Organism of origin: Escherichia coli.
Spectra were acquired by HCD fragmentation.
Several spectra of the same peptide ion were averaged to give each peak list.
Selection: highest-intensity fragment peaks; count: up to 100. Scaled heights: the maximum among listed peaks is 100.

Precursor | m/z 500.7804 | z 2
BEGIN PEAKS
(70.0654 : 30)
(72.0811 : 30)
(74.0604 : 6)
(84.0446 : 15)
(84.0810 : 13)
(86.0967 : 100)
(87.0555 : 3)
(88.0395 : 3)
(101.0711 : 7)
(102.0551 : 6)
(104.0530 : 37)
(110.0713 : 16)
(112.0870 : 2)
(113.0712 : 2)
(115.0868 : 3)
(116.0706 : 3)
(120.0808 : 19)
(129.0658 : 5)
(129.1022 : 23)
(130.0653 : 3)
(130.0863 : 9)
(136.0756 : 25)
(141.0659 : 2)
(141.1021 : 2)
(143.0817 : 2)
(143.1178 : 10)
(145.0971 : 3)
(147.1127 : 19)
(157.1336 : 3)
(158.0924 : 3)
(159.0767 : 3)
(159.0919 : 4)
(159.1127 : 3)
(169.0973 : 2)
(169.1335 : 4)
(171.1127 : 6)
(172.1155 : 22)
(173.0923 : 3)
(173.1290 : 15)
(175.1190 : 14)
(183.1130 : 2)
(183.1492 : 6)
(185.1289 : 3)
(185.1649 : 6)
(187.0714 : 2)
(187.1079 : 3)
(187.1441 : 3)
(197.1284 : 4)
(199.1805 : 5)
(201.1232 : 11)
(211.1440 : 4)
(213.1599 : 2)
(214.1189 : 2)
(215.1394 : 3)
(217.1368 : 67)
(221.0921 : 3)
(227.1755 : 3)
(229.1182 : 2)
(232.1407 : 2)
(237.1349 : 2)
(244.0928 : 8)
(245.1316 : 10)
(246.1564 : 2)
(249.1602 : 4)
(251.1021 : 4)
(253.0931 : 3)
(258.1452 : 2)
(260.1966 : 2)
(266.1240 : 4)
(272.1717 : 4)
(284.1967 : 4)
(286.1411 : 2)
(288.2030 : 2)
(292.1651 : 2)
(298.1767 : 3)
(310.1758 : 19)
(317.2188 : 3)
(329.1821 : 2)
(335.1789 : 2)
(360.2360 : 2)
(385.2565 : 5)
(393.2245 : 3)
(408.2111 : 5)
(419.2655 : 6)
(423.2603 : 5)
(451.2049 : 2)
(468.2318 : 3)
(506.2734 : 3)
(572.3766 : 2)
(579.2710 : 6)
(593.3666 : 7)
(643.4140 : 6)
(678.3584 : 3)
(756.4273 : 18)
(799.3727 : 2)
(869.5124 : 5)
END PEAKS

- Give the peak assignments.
  147.11 = y1, 310.18 = y2, 423.26 = y3, 593.37 = y5, 756.43 = y6, 869.51 = y7, 245.13 = b2, 129.10 = y1-H2O, 130.09 = y1-NH3, 292.17 = y2-H2O, 217.14 = a2, 143.12 = int GL-CO, 171.11 = int GL, 199.18 = int LI-CO, 221.09 = int YG, 227.18 = int LI, 284.20 = int GLI, 84.08 = imm(K-NH3), 86.10 = imm(L/I), 104.05 = imm(M), 136.08 = imm(Y)

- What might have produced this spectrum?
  {"MLYGLIYK": "99%"}